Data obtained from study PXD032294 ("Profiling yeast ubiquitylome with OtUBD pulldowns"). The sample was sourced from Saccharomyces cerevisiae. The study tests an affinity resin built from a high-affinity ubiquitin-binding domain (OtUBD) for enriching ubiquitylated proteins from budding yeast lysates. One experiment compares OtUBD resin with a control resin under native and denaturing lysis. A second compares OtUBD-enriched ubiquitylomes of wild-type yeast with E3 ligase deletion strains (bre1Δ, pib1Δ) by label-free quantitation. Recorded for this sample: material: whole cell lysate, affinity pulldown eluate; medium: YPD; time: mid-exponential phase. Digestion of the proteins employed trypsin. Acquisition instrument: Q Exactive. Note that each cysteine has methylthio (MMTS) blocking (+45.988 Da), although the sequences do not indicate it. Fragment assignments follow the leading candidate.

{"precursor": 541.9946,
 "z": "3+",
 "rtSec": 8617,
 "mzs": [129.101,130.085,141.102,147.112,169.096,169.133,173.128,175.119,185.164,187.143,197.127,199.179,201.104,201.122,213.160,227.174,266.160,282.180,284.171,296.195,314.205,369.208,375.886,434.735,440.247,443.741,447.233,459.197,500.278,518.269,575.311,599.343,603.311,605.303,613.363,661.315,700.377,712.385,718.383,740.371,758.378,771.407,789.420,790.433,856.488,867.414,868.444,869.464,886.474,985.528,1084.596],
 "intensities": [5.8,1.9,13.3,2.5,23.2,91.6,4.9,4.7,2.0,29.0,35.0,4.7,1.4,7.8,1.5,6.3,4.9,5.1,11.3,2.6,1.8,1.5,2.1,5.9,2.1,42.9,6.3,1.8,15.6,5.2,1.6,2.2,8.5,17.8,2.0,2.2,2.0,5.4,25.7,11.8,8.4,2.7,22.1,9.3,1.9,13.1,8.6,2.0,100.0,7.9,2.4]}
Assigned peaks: y1 +R at 175.119; y4 +PLD at 500.278; y5 +I at 613.363; y7 +DK at 856.488; y8 +E at 985.528; y9 +V at 1084.596; y10²⁺ +L at 599.343; b2 +LS at 201.122; b3 +L at 314.205; b3-H2O at 296.195; a2 at 173.128
Sequences that fit:
  LSLLLVEDKIPLDR, 0.90
Mods: none
Monoisotopic mass: 1622.9607 Da
Precursor mass error: +0.8 ppm
Share of listed intensity explained: 9%
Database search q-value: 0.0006
Observed mass: 1622.962 Da
Stretches of unproven order: L1-S2, D8-K9, P11-D13